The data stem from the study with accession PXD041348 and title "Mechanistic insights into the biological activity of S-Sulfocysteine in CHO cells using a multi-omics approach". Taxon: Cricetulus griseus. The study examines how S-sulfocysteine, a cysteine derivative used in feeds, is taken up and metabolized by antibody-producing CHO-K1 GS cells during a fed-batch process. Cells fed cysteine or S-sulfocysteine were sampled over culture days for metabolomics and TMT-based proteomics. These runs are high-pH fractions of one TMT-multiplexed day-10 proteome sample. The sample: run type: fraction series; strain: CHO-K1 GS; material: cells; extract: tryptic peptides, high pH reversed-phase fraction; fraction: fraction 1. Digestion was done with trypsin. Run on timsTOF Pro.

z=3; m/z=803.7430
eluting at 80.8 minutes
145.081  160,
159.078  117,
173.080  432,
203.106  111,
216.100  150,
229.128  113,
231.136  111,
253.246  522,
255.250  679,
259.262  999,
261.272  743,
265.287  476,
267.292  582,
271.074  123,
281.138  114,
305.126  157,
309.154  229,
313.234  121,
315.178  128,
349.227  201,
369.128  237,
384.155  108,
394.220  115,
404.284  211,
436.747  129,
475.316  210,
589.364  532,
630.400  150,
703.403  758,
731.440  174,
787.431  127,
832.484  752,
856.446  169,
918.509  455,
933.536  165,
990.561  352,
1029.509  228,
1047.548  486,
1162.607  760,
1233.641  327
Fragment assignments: 159.078 internal-GT; 216.100 internal-NT; 229.128 y2-NH3+; 404.284 b1+; 475.316 b2+; 589.364 b3+; 630.400 y6+; 703.403 b4+; 731.440 y7+; 787.431 b5-NH3+; 832.484 y8+; 918.509 b6+; 933.536 y9+; 990.561 y10+; 1047.548 b7+; 1162.607 y12+; 1233.641 y13+
Possible sequences:
#1 (tmtpro)-VANNTNEEAGDGTTTATVLAR 99%
Chemical formula: C92[13C]7H166N28[15N]2O39 | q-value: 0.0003 | Observed mass: 2408.207 Da | Cleavage: one end was not made by the enzyme | Order not fixed by the main ion series: T5-N6, G10-D11, A16-R21